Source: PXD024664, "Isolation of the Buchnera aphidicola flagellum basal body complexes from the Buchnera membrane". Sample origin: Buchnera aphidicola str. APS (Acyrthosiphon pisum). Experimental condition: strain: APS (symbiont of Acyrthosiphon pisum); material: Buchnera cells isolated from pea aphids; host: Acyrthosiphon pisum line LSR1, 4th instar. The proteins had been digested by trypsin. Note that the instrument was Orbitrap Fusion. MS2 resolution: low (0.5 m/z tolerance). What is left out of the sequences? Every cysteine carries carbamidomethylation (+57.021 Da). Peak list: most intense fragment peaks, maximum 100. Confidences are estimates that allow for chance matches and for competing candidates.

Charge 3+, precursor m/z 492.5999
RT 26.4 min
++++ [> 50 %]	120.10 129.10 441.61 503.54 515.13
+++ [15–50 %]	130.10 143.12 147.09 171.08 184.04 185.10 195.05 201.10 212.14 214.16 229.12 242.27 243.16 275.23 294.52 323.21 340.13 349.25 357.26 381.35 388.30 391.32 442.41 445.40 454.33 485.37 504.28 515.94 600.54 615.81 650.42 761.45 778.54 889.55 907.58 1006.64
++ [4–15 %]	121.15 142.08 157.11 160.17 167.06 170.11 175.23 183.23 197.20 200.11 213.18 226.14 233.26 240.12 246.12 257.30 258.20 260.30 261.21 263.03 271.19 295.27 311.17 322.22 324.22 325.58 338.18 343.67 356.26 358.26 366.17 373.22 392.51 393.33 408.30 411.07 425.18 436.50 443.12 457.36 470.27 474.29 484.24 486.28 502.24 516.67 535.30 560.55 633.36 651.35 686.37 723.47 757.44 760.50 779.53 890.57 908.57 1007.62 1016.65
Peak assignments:
y1-H2O: 129.10
F immonium: 120.10
y4 or y8++: 503.54
y7: 907.58
b2: 229.12
y5: 650.42
b3: 357.26
y3: 388.30
y1: 147.09
y8: 1006.64
y6: 778.54
b3-NH3: 340.13
y2: 275.23
b2-NH3: 212.14
y7++: 454.33
y4-H2O: 485.37
y7 13C: 908.57
b4: 470.27
y9++: 560.55
y5 13C: 651.35
y8 13C: 1007.62
y2-NH3: 258.20
y6 13C: 779.53
y2-H2O: 257.30
b3 13C: 358.26
y6-H2O: 760.50
Top hit: NNQIVEQFDLKK
Est. probability: 99%
Modified residues: none; Molecular formula: C65H106N18O21; Error: -0.1 ppm; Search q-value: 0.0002; Precursor neutral mass: 1474.778 Da; Order not shown by the fragments: F8-D9